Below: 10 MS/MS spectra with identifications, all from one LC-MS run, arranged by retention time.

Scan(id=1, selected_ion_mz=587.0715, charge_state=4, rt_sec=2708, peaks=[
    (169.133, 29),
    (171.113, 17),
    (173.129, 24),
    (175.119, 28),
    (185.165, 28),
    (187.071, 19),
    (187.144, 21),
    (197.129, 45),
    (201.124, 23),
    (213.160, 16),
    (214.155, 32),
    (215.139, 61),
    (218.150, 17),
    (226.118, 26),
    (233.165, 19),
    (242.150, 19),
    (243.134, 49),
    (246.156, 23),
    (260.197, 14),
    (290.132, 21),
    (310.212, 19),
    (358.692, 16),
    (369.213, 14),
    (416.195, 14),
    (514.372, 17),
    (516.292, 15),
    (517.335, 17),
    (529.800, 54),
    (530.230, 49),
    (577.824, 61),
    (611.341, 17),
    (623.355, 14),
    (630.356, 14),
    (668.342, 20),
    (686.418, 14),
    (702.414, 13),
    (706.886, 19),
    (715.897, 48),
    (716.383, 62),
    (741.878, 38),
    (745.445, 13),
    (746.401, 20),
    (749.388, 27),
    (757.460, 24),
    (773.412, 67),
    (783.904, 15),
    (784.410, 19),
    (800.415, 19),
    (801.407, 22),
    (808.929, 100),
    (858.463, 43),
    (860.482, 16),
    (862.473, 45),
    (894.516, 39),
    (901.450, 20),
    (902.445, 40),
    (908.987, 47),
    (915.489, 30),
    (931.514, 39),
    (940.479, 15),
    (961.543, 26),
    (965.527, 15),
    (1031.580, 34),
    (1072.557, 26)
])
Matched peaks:
ion	m/z
y1	175.12
y4	514.37
y6	686.42
y7	757.46
y8	894.52
y9	1031.58
y9 2+	516.29
y11 2+	623.36
y13 2+	715.90
y14 2+	773.41
y15 2+	808.93
y16 2+	858.46
y17 2+	908.99
y18 2+	965.53
b2	243.13
y13-H2O 2+	706.89
y15-NH3 2+	800.42
b6-H2O	611.34
a2	215.14
Putative peptide: IEATLTVADGQTLHHAGDLLLR picked at isotope +1, 0.99
Share of listed intensity explained: 37%
Backbone bonds with an ion: 14 of 21
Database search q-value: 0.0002

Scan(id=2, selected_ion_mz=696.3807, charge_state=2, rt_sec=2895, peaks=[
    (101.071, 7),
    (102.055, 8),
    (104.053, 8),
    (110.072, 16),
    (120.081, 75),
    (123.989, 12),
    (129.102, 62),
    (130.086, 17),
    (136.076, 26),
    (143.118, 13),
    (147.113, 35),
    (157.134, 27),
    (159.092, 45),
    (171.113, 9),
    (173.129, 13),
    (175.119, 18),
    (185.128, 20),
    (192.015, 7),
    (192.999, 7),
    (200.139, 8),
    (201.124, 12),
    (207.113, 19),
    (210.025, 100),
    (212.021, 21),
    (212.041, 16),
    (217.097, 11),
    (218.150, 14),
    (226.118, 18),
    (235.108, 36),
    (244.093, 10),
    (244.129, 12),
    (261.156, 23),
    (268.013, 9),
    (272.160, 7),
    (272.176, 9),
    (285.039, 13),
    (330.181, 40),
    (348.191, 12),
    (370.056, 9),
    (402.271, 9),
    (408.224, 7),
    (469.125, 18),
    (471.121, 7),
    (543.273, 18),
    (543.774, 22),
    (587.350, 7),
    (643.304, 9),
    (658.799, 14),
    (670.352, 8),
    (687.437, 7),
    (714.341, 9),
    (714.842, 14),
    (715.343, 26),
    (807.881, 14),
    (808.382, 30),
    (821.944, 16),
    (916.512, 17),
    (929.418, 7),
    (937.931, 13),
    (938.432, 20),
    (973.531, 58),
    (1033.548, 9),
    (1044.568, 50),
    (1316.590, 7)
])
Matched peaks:
ion	m/z
y1	147.11
y2	218.15
y4	402.27
y7	687.44
y10	916.51
y11	973.53
y12	1044.57
b2	235.11
b3	348.19
y1-H2O	129.10
y1-NH3	130.09
y2-H2O	200.14
y2-NH3	201.12
b2-H2O	217.10
b3-H2O	330.18
a2	207.11
int(SIA)	272.16
F immonium	120.08
Putative peptide: FSIAGGGDTLAAIAK, 0.99
Error: +0.9 ppm
Share of listed intensity explained: 39%
Backbone bonds with an ion: 8 of 14
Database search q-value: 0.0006

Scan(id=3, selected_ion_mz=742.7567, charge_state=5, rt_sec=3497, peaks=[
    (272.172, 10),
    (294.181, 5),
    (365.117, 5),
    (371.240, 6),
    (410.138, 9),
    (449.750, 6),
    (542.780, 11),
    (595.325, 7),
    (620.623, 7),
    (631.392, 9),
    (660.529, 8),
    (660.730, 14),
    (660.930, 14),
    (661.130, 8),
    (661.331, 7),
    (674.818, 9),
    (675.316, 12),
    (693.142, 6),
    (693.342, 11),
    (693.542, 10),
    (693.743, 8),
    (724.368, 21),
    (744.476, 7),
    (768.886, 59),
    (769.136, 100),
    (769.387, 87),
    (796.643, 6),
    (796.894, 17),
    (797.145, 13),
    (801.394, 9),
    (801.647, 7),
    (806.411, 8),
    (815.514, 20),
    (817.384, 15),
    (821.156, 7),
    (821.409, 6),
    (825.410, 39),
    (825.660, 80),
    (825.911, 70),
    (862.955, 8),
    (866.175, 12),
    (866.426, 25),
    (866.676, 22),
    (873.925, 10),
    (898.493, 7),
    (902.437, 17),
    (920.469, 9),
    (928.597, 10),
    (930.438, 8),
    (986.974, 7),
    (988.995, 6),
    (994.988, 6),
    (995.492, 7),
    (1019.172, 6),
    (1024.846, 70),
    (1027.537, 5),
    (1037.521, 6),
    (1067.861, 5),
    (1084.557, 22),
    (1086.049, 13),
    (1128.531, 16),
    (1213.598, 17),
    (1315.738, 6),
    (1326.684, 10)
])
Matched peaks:
ion	m/z
y2	294.18
y5	595.33
y7	898.49
y7 2+	449.75
y8	1027.54
y9	1084.56
y9 2+	542.78
y10	1213.60
y11	1326.68
y14 2+	806.41
y15 2+	862.96
y16 2+	920.47
y17 2+	989.00
y18 2+	1037.52
y19 2+	1086.05
y19 3+	724.37
y26 3+	1024.85
y27 3+	1067.86
y28 5+	660.53
y29 5+	693.14
b3	410.14
y13-NH3 2+	769.39
y28 5+ isotope	660.73
y28 5+ 2nd isotope	660.93
y28 5+ 3rd isotope	661.13
y29 5+ isotope	693.34
y29 5+ 2nd isotope	693.54
y29 5+ 3rd isotope	693.74
Putative peptide: DMYPEPQEYRVEPPHDLGDILEGEFRPGFFK picked at isotope +2, 0.99
Share of listed intensity explained: 38%
Backbone bonds with an ion: 17 of 30
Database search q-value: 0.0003

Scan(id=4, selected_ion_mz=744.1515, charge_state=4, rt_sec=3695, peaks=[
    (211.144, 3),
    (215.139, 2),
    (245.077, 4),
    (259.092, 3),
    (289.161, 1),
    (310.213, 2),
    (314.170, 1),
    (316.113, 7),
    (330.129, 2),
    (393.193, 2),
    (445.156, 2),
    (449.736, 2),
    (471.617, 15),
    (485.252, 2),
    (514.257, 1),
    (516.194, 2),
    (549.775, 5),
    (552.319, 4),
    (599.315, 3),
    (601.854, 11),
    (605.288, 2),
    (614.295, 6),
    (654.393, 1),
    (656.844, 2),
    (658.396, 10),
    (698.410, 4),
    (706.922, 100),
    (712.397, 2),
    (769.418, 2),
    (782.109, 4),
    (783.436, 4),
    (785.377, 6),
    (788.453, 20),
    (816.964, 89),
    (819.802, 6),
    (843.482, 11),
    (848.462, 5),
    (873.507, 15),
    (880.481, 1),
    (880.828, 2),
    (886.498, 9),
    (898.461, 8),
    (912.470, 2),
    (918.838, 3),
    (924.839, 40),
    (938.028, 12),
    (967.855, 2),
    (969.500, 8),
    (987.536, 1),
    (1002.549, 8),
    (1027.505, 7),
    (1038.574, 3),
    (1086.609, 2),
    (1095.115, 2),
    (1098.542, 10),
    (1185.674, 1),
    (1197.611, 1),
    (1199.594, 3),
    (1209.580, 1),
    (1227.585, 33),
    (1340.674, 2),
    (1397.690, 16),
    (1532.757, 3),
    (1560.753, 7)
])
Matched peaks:
ion	m/z
y3	289.16
y8	848.46
y10 2+	552.32
y11 2+	601.85
y12 2+	658.40
y13 2+	706.92
y13 3+	471.62
y14 2+	788.45
y15 2+	816.96
y16 2+	873.51
y17 2+	938.03
y18 2+	1002.55
y21 3+	782.11
y22 3+	819.80
y23 3+	843.48
y24 3+	886.50
y25 3+	924.84
y26 3+	967.86
b3	316.11
b4	445.16
b5	516.19
b7	785.38
b7 2+	393.19
b8	898.46
b8 2+	449.74
b9	969.50
b9 2+	485.25
b10	1098.54
b10 2+	549.78
b11	1227.59
b11 2+	614.30
b12	1340.67
b13	1397.69
b14	1560.75
y9-NH3	987.54
y10-NH3	1086.61
y11-NH3	1185.67
y13-NH3 2+	698.41
b11-H2O	1209.58
b11-H2O 2+	605.29
a11	1199.59
a14	1532.76
int(PL)	211.14
int(ED)	245.08
int(EE)	259.09
int(PLV)	310.21
int(EAL)	314.17
int(AEE)	330.13
Putative peptide: AEDEALRLAEEIGYPLVVRPSYVLGGR picked at isotope +1, 0.99
Share of listed intensity explained: 93%
Backbone bonds with an ion: 19 of 26
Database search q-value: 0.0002

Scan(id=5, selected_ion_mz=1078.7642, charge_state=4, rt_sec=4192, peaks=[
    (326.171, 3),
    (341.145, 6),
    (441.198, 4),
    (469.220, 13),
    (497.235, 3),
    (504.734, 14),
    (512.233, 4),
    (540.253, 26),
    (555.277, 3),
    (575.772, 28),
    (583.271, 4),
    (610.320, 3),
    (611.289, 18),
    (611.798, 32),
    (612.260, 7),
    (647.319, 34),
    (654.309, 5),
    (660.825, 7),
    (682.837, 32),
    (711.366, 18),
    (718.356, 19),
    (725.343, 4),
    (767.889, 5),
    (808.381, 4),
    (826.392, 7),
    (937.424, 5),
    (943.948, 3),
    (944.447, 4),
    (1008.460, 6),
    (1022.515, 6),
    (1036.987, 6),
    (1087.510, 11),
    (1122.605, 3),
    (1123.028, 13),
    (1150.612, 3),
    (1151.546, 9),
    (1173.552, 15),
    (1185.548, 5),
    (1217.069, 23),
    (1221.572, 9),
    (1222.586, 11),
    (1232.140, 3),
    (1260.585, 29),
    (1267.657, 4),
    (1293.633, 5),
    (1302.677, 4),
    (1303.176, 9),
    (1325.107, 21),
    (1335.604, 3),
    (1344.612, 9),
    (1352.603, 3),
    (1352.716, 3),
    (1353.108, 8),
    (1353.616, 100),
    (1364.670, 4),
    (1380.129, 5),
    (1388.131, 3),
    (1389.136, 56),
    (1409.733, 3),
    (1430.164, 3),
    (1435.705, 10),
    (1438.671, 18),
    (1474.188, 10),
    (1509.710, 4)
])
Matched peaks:
ion	m/z
y3	469.22
y9	1185.55
y15 2+	943.95
y16 2+	1036.99
y17 2+	1087.51
y17 3+	725.34
y18 2+	1123.03
y19 2+	1173.55
y20 2+	1217.07
y21 2+	1260.59
y22 2+	1325.11
y23 2+	1353.62
y24 2+	1389.14
y25 2+	1438.67
y26 2+	1474.19
y27 2+	1509.71
b5	555.28
b7	711.37
b8	826.39
b10	1022.52
b12	1222.59
b13	1293.63
b14	1364.67
b15	1435.71
y23-H2O 2+	1344.61
y24-H2O 2+	1380.13
y25-NH3 2+	1430.16
b8-H2O	808.38
int(PVE)	326.17
int(PQD)	341.15
int(DPVE)	441.20
int(PQDGV)	497.24
int(PQDGVD)	612.26
y15 2+ isotope	944.45
Putative peptide: ITPQDGVDPVEAAAAVAGESSTATWTVVWTDRLTAC[+57.0215]DMYR picked at isotope +1, 0.99
Share of listed intensity explained: 59%
Backbone bonds with an ion: 20 of 39
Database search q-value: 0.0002

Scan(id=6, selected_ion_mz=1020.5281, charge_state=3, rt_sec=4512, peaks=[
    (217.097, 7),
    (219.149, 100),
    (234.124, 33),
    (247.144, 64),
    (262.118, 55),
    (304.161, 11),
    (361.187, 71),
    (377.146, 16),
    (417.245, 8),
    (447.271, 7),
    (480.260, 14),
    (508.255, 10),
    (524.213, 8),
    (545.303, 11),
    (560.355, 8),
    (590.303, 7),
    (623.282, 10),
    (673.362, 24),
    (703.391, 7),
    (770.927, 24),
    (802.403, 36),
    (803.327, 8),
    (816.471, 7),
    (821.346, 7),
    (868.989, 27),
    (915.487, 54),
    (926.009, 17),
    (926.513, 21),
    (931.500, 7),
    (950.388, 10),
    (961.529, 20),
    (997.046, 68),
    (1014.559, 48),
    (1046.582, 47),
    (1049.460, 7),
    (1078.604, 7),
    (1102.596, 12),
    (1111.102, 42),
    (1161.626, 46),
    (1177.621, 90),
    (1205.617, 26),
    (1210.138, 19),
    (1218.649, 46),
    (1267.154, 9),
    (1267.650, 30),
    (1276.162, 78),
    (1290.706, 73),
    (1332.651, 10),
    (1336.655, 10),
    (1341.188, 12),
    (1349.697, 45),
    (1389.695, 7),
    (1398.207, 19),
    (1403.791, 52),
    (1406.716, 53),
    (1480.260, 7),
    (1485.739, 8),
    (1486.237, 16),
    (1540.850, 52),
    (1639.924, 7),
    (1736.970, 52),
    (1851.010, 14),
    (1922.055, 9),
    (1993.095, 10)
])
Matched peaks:
ion	m/z
y2	304.16
y3	417.25
y4	545.30
y5	673.36
y6	802.40
y7	915.49
y8	1014.56
y9	1177.62
y10	1290.71
y11	1403.79
y12	1540.85
y12 2+	770.93
y13	1639.92
y14	1736.97
y14 2+	868.99
y15	1851.01
y15 2+	926.01
y16	1922.06
y16 2+	961.53
y17	1993.10
y17 2+	997.05
y18 2+	1046.58
y19 2+	1111.10
y20 2+	1161.63
y21 2+	1218.65
y22 2+	1276.16
y23 2+	1349.70
y24 2+	1406.72
y25 2+	1480.26
b2	247.14
b3	361.19
b4	508.26
b5	623.28
y19-NH3 2+	1102.60
y21-NH3 2+	1210.14
y22-H2O 2+	1267.15
y22-NH3 2+	1267.65
y23-NH3 2+	1341.19
y24-NH3 2+	1398.21
b7-NH3	821.35
b8-NH3	950.39
b9-NH3	1049.46
a2	219.15
a4	480.26
int(FN-CO)	234.12
int(FN)	262.12
int(NFD)	377.15
int(PVHL)	447.27
int(FNFD)	524.21
int(PVHLL)	560.36
y15 2+ isotope	926.51
Putative peptide: VFNFDNTEVAANPVHLLYVLEQQIER picked at isotope +1, 0.99
Share of listed intensity explained: 93%
Backbone bonds with an ion: 24 of 25
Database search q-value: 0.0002

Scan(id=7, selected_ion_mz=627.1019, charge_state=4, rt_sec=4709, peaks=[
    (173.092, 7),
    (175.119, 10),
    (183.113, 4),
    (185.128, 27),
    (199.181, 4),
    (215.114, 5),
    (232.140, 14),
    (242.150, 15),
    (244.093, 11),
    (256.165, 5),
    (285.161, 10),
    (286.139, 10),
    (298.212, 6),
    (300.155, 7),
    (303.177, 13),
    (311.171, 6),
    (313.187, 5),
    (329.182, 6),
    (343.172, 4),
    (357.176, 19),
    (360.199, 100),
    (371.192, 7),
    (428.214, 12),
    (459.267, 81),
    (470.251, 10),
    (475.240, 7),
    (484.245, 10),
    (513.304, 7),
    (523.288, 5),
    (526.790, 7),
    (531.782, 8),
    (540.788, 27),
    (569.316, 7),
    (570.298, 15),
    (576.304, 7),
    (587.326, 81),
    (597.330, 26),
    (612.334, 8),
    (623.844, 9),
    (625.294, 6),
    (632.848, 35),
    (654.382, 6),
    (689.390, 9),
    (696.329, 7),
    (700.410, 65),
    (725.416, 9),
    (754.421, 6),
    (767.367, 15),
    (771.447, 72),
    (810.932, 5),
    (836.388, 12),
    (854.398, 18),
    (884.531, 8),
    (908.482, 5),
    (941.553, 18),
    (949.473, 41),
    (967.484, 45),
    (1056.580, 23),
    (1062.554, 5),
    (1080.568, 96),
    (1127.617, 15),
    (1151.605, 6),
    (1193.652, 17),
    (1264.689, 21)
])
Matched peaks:
ion	m/z
y1	175.12
y2	232.14
y3	303.18
y4	360.20
y5	459.27
y6	587.33
y7	700.41
y8	771.45
y9	884.53
y10	941.55
y11	1056.58
y12	1127.62
b2	173.09
b6	625.29
b7	696.33
b8	767.37
b9	854.40
b10	967.48
b10 2+	484.25
b11	1080.57
b11 2+	540.79
b12	1193.65
b12 2+	597.33
b13	1264.69
b13 2+	632.85
b14 2+	689.39
b17 2+	810.93
y2-NH3	215.11
y4-NH3	343.17
y6-NH3	570.30
y8-NH3	754.42
b9-H2O	836.39
b10-H2O	949.47
b10-H2O 2+	475.24
b11-H2O	1062.55
b11-H2O 2+	531.78
b13-H2O 2+	623.84
int(IA)	185.13
int(LQ)	242.15
int(ADG)	244.09
int(ALA)	256.17
int(DGL)	286.14
int(LIA)	298.21
int(LAD)	300.16
int(ALQ)	313.19
int(LADG)	357.18
int(ALAD)	371.19
Putative peptide: TADSLHAASLLIALADGLALQVGAGR picked at isotope +1, 0.99
Share of listed intensity explained: 90%
Backbone bonds with an ion: 21 of 25
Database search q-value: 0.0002

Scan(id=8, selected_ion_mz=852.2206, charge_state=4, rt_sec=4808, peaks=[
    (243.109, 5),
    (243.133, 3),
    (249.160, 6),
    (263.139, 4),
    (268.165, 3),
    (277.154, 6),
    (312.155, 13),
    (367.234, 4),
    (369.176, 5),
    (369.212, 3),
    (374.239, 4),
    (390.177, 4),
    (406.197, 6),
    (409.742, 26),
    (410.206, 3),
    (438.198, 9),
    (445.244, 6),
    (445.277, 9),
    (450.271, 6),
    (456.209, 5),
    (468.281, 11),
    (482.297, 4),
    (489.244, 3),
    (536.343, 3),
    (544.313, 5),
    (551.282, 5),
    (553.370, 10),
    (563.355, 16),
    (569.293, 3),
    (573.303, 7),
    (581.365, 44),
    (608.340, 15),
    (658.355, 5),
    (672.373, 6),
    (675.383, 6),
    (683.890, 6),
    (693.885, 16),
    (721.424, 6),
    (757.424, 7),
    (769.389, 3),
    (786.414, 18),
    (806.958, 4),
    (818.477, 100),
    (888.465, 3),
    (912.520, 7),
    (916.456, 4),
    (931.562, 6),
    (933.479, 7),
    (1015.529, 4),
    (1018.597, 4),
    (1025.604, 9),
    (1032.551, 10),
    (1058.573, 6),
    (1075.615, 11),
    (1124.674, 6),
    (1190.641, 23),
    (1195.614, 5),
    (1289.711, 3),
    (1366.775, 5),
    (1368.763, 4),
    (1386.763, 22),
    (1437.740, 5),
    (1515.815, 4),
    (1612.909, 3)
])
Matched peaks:
ion	m/z
y3	374.24
y4	445.28
y5	608.34
y6	721.42
y7	818.48
y7 2+	409.74
y8	931.56
y9	1018.60
y10	1075.62
y11	1190.64
y12	1289.71
y13	1386.76
y13 2+	693.89
y14	1515.82
b4	369.21
b5	482.30
b6	581.37
b9	912.52
b10	1025.60
b11	1124.67
b13	1366.78
b15	1612.91
y13-H2O	1368.76
b6-H2O	563.36
a6	553.37
int(NQ)	243.11
int(LE)	243.13
int(YL-CO)	249.16
int(VY)	263.14
int(GPL)	268.17
int(YL)	277.15
int(PVD)	312.16
int(GPLV)	367.23
int(PVDG)	369.18
int(NQF)	390.18
int(YLE)	406.20
int(FVY)	410.21
int(PSFL)	445.24
int(PVDGS)	456.21
int(VNQF)	489.24
int(PSFLV)	544.31
int(PVDGSL)	569.29
int(PLYAQ)	573.30
int(PSFLVN)	658.36
int(PLYAQV)	672.37
Putative peptide: LTGPLVPSFLVNQFVYLEPVDGSLPLYAQVK picked at isotope +2, 0.99
Share of listed intensity explained: 79%
Backbone bonds with an ion: 20 of 30
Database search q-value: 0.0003

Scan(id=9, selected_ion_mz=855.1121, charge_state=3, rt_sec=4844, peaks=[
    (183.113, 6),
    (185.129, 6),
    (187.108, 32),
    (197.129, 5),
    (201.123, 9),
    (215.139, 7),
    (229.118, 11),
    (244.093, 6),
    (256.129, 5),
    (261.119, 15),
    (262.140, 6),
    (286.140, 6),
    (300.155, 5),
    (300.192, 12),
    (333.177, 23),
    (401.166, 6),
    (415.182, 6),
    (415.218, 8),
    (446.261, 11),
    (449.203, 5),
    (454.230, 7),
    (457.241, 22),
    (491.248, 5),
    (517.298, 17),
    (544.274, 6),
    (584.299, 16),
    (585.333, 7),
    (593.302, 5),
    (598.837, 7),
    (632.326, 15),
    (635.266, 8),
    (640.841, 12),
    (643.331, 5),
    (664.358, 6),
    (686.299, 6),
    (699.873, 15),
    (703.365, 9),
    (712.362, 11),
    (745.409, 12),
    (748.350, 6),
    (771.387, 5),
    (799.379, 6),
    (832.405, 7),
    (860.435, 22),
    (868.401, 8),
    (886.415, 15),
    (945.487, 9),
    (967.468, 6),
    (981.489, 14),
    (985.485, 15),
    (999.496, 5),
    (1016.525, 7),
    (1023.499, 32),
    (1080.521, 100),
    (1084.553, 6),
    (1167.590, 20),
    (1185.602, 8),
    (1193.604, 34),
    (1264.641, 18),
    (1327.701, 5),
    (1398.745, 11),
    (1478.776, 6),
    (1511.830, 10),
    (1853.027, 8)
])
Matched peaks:
ion	m/z
y2	262.14
y3	333.18
y4	446.26
y5	517.30
y6	632.33
y7	745.41
y8	860.44
y9	1023.50
y10	1080.52
y11	1193.60
y12	1264.64
y14	1478.78
b2	187.11
b3	300.19
b4	415.22
b8	771.39
b9	886.42
b10	985.49
b11	1084.55
b12	1185.60
b5-H2O	454.23
b9-H2O	868.40
b10-H2O	967.47
b12-H2O	1167.59
int(VT-H2O)	183.11
int(LA)	185.13
int(TL-H2O)	197.13
int(VT)	201.12
int(TL)	215.14
int(ID)	229.12
int(IDG)	286.14
int(LDA)	300.16
int(DGLD)	401.17
int(LDAD)	415.18
int(LGYD)	449.20
Putative peptide: SVIDGLDADVVTLALGYDIDAIADK picked at isotope +1, 0.99
Share of listed intensity explained: 67%
Backbone bonds with an ion: 19 of 24
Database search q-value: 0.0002

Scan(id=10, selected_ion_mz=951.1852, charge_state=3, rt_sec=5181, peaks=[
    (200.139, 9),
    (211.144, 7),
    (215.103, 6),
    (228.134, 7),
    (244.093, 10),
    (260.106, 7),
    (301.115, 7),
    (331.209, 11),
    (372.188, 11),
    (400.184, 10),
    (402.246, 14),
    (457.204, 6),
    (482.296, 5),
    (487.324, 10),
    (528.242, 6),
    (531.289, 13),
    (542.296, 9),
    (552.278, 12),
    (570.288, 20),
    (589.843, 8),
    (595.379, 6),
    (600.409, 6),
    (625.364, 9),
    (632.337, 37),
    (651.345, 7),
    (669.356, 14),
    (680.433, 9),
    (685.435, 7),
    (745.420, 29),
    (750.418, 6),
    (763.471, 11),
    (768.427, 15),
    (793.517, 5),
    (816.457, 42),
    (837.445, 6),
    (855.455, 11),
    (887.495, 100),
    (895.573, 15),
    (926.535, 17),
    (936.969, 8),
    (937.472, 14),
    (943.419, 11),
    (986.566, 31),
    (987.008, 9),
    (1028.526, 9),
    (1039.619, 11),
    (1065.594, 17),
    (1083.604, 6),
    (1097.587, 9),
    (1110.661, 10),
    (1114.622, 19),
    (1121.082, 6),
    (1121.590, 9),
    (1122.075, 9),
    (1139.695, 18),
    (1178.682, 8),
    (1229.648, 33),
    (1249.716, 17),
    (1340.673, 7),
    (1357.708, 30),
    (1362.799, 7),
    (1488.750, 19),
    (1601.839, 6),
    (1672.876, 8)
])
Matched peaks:
ion	m/z
y3	331.21
y4	402.25
y5	531.29
y6	632.34
y7	745.42
y8	816.46
y9	887.50
y10	986.57
y11	1114.62
y12	1229.65
y13	1357.71
y14	1488.75
y15	1601.84
y16	1672.88
b3	244.09
b4	301.12
b5	400.18
b6	457.20
b7	570.29
b8	669.36
b9	768.43
b10	855.46
b12	1065.59
b13	1178.68
b14	1249.72
b15	1362.80
y11-NH3	1097.59
y13-NH3	1340.67
b7-H2O	552.28
b8-H2O	651.35
b9-H2O	750.42
b10-H2O	837.45
a5	372.19
a7	542.30
int(QV-CO)	200.14
int(PL)	211.14
int(QV)	228.13
int(MQ)	260.11
Putative peptide: AGDGVGIVVSPLIALMQDQVAALTEAGVR picked at isotope +1, 0.99
Share of listed intensity explained: 73%
Backbone bonds with an ion: 23 of 28
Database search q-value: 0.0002

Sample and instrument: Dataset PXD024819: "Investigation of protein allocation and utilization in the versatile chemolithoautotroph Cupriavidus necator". Sample organism: Cupriavidus necator H16. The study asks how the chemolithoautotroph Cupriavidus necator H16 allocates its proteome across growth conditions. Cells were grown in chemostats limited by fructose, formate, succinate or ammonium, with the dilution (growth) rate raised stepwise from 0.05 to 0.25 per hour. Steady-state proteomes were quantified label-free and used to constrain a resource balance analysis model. Sample details: strain: H16 (DSM 428); genome: GCA_000009285.2; material: whole cells; setting: chemostat steady state; medium: minimal medium, ammonium limitation (fructose carbon source); dilution rate: 0.20 per hour. Protease: trypsin. These are HCD spectra acquired on Q Exactive HF.